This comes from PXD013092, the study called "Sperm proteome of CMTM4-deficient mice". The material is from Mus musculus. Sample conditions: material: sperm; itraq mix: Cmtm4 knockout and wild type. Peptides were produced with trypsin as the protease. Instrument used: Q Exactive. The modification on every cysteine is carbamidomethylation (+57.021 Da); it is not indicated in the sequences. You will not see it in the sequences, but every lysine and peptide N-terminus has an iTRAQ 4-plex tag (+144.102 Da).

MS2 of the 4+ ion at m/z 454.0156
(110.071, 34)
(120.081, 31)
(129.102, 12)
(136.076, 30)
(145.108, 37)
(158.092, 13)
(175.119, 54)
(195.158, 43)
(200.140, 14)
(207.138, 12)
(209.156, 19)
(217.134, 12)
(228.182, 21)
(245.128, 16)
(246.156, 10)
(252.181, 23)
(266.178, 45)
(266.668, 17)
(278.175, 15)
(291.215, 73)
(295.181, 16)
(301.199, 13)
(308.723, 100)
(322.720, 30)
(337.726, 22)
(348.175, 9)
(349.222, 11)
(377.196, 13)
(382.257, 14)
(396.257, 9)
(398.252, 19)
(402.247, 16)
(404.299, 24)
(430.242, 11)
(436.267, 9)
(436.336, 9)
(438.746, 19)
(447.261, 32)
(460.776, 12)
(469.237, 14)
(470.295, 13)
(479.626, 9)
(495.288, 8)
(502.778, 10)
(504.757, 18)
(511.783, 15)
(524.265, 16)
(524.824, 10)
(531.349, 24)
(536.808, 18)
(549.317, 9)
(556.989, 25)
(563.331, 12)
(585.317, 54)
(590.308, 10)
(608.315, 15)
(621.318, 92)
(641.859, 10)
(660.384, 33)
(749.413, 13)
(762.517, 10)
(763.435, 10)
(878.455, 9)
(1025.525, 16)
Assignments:
y1+ +R	175.119
y2+ +A	246.156
y3+ +M	377.196
y4+ +F	524.265
y5+ +P	621.318
y6++ +K	447.261
y7++ +E	511.783
y8++ +F	585.317
y9++ +I	641.859
b1++ +K	209.156
b2+ +N	531.349
b2++	266.178
b3++ +I	322.720
b4++ +F	396.257
b5++ +E	460.776
b6+++ +K	398.252
b8+++ +PF	479.626
y1-NH3+	158.092
y6-NH3++	438.746
y7-H2O++	502.778
int. FEK	549.317
imm F	120.081
cleaved tag	145.108
Best match: KNIFEKPFMAR
Confidence: very strong, 99%
Precursor mass error: -6.2 ppm
Bonds covered: 10 of 10
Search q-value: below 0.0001
Source protein: Lactadherin (Mfge8, P21956)
Residues: 431-441
Neutral mass: 1812.033 Da
Order taken from the database: none